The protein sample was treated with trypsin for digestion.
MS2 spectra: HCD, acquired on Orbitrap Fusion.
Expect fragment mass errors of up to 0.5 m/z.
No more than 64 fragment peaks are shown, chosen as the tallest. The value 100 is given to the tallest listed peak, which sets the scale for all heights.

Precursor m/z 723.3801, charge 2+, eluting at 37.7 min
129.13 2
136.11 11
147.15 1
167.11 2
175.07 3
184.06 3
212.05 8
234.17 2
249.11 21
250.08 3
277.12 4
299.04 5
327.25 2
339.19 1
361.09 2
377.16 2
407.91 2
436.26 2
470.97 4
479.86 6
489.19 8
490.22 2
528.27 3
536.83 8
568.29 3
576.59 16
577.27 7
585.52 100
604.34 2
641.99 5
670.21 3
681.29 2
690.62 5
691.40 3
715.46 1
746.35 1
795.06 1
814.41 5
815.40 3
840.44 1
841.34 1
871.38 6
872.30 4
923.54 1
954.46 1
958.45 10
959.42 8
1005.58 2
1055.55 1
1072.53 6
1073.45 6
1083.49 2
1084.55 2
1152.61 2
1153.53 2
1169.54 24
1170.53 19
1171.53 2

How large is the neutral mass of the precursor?
Take the m/z, subtract 1.00728, multiply what remains by 2, and you get 1444.746 Da.

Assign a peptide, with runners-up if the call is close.
YIPNSGPLDKWR (99%)

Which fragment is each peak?
585.52: y10++, 1169.54: y10+, 249.11: a2+, 1170.53: y10+ iso1, 576.59: y10-H2O++, 958.45: y8+, 959.42: y8+ iso1, 536.83: y9++, 489.19: y3+, 1072.53: y9+, 871.38: y7+, 479.86: y8++, 641.99: y11++, 872.30: y7+ iso1, 277.12: b2+, 175.07: y1+, 604.34: y4+, 490.22: y3+ iso1, 1152.61: y10-NH3+, 361.09: y2+, 1153.53: y10-NH3+ iso1

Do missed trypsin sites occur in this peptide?
Yes: after K10 (1 in all).